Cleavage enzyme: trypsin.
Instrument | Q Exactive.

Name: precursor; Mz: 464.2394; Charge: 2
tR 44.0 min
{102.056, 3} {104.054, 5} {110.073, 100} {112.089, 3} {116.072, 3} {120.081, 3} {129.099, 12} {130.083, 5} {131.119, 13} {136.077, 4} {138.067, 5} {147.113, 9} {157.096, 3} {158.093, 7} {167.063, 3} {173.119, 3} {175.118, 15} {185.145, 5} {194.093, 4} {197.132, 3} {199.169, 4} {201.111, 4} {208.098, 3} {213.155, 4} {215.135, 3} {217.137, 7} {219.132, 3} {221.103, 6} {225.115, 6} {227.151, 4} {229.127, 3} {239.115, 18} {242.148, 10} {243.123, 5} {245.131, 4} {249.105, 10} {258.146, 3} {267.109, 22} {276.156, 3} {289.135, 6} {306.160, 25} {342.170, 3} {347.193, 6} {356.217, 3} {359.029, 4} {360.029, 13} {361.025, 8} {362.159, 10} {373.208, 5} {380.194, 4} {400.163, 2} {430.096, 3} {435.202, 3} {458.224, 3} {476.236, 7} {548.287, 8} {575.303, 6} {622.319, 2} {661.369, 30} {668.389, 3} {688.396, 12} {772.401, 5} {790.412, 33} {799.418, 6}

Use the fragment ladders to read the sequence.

The precursor m/z of 464.2394 at charge 2+ translates to a neutral mass of 926.464 Da.

From a start of water plus a proton (19.018), the y ions read from the C-terminal end:
y1 175.118: +156.100 = R
y2 306.160: +131.042 = M
y3 435.202: +129.042 = E
y4 548.287: +113.085 = L/I
y5 661.369: +113.082 = L/I
y6 790.412: +129.043 = E
MH+ exceeds the last y ion by 137.06, corresponding to H

b ions: N-terminus first, starting mass one proton (1.007):
b2 267.109: +266.102 = a gap that could be E + H
b3 380.194: +113.085 = L/I
b5 622.319: +242.125 = a gap that could be E + L/I, or K + N
(MH+ - H2O) less the final b ion: 287.14 = a gap that could be M + R, or T + W

The peptide that matches is HELLEMR, with a calculated mass of 926.464 Da. The ladders do not distinguish L from I.

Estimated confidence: 99%
Assignments: 102.06 (imm. E) | 104.05 (imm. M) | 110.07 (imm. H) | 158.09 (y1-NH3+) | 175.12 (y1+) | 239.12 (a2+) | 267.11 (b2+) | 289.14 (y2-NH3+) | 306.16 (y2+) | 356.22 (int ELL) | 380.19 (b3+) | 435.20 (y3+) | 548.29 (y4+) | 622.32 (b5+) | 661.37 (y5+) | 772.40 (y6-H2O+) | 790.41 (y6+)